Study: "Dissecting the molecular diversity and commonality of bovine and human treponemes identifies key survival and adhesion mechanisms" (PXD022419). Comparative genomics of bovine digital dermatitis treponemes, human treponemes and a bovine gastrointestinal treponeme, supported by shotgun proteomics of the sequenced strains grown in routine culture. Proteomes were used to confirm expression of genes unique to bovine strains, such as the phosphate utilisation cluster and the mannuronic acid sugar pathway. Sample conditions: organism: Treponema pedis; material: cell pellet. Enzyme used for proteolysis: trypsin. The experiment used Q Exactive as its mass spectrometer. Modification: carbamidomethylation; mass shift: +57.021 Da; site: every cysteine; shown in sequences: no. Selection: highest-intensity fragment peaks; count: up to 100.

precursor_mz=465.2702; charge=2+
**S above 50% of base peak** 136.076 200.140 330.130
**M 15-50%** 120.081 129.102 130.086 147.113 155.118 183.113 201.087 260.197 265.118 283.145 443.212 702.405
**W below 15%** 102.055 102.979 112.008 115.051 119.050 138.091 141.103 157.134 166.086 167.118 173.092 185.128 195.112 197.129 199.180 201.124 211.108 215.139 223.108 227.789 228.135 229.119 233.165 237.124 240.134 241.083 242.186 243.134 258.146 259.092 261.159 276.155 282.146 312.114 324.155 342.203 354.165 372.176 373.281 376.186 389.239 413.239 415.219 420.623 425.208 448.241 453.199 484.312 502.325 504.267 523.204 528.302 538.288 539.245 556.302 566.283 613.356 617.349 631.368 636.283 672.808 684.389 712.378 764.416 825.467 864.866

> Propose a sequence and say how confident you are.
- NLAEEILK (confidence 0.99)

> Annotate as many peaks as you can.
imm. E: 102.055
y1-H2O: 129.102
y1-NH3: 130.086
y1: 147.113
a2: 200.140
b2-NH3: 211.108
b2: 228.135
y2-H2O: 242.186
y2: 260.197
b3-NH3: 282.146
internal AEE: 330.130
internal EEI-H2O: 354.165
internal EEI: 372.176
y3: 373.281
internal LAEE: 443.212
y4-H2O: 484.312
y4: 502.325
b5-H2O: 539.245
y5-H2O: 613.356
y5: 631.368
y6-H2O: 684.389
y6: 702.405
Apparently also in the isolation window: YFLDIEK [z=2] - y2 276.155, y3 389.239, y4 504.267, y5 617.349, y6 764.416